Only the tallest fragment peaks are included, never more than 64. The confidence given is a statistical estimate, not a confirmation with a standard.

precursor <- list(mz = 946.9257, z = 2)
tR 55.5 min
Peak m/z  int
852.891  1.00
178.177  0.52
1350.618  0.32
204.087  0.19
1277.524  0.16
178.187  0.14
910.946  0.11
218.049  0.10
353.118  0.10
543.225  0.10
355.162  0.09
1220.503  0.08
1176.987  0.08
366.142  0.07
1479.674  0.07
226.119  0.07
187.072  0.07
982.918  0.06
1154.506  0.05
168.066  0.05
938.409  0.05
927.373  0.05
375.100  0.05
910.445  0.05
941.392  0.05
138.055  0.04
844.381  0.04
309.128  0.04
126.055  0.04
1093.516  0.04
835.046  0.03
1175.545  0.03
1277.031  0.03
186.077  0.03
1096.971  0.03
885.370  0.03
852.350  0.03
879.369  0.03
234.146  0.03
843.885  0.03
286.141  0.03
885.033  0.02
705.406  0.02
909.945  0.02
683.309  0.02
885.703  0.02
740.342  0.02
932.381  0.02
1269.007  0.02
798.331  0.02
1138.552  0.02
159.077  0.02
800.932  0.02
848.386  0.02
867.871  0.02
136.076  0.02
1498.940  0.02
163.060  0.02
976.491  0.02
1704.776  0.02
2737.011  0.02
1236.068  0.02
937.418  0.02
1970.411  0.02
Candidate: GMPQEPVNIEDGDNYSK [99%]
Formula: C79H121N21O31S
Monoisotopic mass: 1891.8258 Da
Share of listed intensity explained: 41%
From protein: Ankyrin-2 (Ank2, Q8C8R3)
Protein positions: 3863-3879
Precursor neutral mass: 1891.837 Da
Peptide ends: one end was not made by the enzyme
Order taken from the database: G1-M2, P3-Q4, P6-V7, N8-I9, G12-Y15, S16-K17
Ion assignments: 852.891 = y15++, 1350.618 = y12, 543.225 = b5, 355.162 = int(PQE), 1479.674 = y13, 1154.506 = y10, 938.409 = precursor-NH3++, 927.373 = y8, 844.381 = y15-NH3++, 234.146 = y2, 843.885 = y15-H2O++, 683.309 = y6, 740.342 = y13++, 798.331 = y7, 136.076 = imm Y, 1704.776 = y15

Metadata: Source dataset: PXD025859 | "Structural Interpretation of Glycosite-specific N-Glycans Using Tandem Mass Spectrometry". Protease used: trypsin. Instrument: Orbitrap Fusion Lumos, HCD.